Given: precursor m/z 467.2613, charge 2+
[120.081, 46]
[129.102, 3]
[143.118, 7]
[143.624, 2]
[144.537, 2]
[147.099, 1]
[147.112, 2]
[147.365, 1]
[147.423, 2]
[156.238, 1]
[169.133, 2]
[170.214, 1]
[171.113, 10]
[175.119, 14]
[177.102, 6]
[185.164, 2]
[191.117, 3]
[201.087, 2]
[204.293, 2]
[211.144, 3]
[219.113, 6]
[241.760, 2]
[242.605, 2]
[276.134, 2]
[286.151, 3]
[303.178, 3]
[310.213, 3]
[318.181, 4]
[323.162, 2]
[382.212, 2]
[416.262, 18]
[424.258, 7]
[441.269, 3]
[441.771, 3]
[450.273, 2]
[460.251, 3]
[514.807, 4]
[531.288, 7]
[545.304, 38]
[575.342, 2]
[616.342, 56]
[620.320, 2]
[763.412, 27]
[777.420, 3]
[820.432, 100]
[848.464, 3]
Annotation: y1 (175.119) | y2 (303.178) | y3 (416.262) | y4 (545.304) | y5 (616.342) | y6 (763.412) | y6(2+) (382.212) | y7 (820.432) | b2 (171.113) | b3 (318.181) | y2-NH3 (286.151) | a2 (143.118) | int(FA-CO) (191.117) | int(AE) (201.087) | int(FA) (219.113) | int(GFA) (276.134) | imm(F) (120.081)
Potential peptides:
1. LGFAELQR (prob. 0.99)
PTMs: none
Molecular formula: C42H68N12O12
Calculated monoisotopic mass: 932.5080 Da
Precursor mass error: +0.1 ppm
Share of listed intensity explained: 82%
Bond coverage: 7 of 7
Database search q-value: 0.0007
Source protein: protein O-GlcNAcase (LOC113507217, A0A7E5WZK6)
Location: 1019-1026
Organism: Trichoplusia ni
Measured neutral mass: 932.508 Da

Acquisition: The study covers Spodoptera frugiperda and Trichoplusia ni. Experimental condition: strain: High Five; material: cells; extract: tryptic peptides, high pH reversed-phase prefractionated; method: MaxQuant Andromeda peak list, HCD FTMS. The digesting enzyme was trypsin. Multiply charged fragments may be listed at their singly charged m/z, since the data were charge-deconvoluted.